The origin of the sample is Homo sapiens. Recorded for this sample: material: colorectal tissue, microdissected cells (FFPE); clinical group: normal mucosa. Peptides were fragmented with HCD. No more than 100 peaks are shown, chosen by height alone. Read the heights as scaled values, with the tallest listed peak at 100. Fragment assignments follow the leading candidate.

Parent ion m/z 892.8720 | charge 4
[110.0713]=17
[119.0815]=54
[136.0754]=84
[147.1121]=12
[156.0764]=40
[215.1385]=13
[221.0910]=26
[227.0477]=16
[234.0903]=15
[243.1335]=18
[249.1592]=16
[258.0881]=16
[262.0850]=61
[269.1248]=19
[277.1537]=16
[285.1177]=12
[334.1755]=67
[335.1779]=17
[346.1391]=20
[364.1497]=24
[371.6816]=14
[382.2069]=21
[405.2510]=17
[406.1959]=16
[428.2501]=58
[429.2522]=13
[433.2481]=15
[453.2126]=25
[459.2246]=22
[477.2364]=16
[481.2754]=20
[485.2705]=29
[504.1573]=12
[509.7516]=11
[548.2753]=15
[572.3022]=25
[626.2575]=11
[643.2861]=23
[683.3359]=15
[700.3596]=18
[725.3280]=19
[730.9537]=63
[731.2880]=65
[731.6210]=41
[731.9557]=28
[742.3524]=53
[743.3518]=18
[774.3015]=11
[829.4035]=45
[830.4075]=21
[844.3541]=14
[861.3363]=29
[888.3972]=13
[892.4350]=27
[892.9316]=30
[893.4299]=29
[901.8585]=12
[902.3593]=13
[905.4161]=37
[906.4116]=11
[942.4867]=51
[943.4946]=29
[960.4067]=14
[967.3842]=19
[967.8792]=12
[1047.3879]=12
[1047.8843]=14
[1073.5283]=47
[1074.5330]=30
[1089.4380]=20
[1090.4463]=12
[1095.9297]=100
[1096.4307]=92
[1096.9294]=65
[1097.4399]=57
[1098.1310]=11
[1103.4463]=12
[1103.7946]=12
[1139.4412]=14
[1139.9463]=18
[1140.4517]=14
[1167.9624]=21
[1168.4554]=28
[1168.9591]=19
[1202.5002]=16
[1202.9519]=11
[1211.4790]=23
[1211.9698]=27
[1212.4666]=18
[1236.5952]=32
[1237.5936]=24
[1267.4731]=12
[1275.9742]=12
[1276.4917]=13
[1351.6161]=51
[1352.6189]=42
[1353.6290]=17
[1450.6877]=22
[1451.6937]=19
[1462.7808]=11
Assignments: y1+ 156.0764, y2+ 285.1177, y6+ 774.3015, y7+ 861.3363, y8+ 960.4067, y9+ 1089.4380, y14++ 844.3541, y15++ 901.8585, y16++ 967.3842, y17++ 1047.3879, y18++ 1095.9297, y18+++ 730.9537, y19++ 1139.4412, y20++ 1167.9624, y21++ 1211.4790, y22++ 1275.9742, b2+ 262.0850, b6+ 643.2861, b7+ 742.3524, b8+ 905.4161, b6-NH3+ 626.2575, b7-NH3+ 725.3280, b8-NH3+ 888.3972, a2+ 234.0903, internal LE-CO 215.1385, internal LE 243.1335, internal YL-CO 249.1592, internal C[+57.0215]P 258.0881, internal PGN 269.1248, internal YL 277.1537, internal PGNL 382.2069, internal YLE 406.1959, internal PGNLV 481.2754, internal PC[+57.0215]MD 504.1573, immonium H 110.0713, immonium Y 136.0754, y18+++ 13C 731.2880, y18+++ 13C2 731.6210, y18+++ 13C3 731.9557, b7+ 13C 743.3518, y15++ 13C 902.3593, b8+ 13C 906.4116, y16++ 13C 967.8792, y17++ 13C 1047.8843, y9+ 13C 1090.4463, y18++ 13C 1096.4307, y18++ 13C2 1096.9294, y18++ 13C3 1097.4399, y19++ 13C 1139.9463, y19++ 13C2 1140.4517, y20++ 13C 1168.4554, y20++ 13C2 1168.9591
Putative peptide: TC[+57.0215]PGNLVYLESGSPC[+57.0215]MDTC[+57.0215]SHLEVSSLC[+57.0215]EEH
Chance of being right: 0.99
Mods: carbamidomethylation on C2, carbamidomethylation on C15, carbamidomethylation on C19 and carbamidomethylation on C28; Elemental formula: C145H226N40O55S5; Theoretical neutral mass: 3567.4721 Da; Precursor mass error: -3.7 ppm; Source protein: Mucin-2 (MUC2, Q02817); Residues: 294-324; Residues whose order the peaks leave open: T1-C2, P3-L6, T18-L22, S26-E29